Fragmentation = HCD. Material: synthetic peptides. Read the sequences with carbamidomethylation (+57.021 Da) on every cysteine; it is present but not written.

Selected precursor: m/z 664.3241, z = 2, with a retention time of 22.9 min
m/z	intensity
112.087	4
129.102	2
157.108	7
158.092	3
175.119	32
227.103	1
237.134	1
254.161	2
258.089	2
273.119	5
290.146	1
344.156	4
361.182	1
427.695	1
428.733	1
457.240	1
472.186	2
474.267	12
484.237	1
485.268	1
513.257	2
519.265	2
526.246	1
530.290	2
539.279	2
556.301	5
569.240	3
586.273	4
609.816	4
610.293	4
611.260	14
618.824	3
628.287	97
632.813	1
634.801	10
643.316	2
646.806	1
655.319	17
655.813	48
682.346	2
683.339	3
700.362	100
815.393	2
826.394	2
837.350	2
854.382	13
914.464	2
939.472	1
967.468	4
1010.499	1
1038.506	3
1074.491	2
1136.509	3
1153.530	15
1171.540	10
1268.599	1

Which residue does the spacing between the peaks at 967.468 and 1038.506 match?
The distance between the peaks is 71.038, which fits the residue mass of alanine (A), 71.037.

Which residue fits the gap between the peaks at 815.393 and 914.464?
Observed 99.071, residue mass 99.068, matched to valine (V).

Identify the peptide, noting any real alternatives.
RPCVDPELADR (firm)

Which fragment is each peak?
y1	175.119
y2	290.146
y3	361.182
y4	474.267
y6	700.362
y7	815.393
y8	914.464
y9	1074.491
y10	1171.540
y10++	586.273
b2	254.161
b4	513.257
b5	628.287
b7	854.382
b7++	427.695
b8	967.468
b8++	484.237
b9	1038.506
b10	1153.530
y1-H2O	157.108
y1-NH3	158.092
y2-NH3	273.119
y3-NH3	344.156
y4-NH3	457.240
y6-H2O	682.346
y6-NH3	683.339
b2-NH3	237.134
b5-NH3	611.260
b7-NH3	837.350
b10-NH3	1136.509
a4	485.268
a8	939.472
prec-H2O++	655.319
prec-NH3++	655.813
int. PE	227.103
int. PC	258.089
int. PCVD	472.186
int. PCVDP	569.240
imm R-NH3	112.087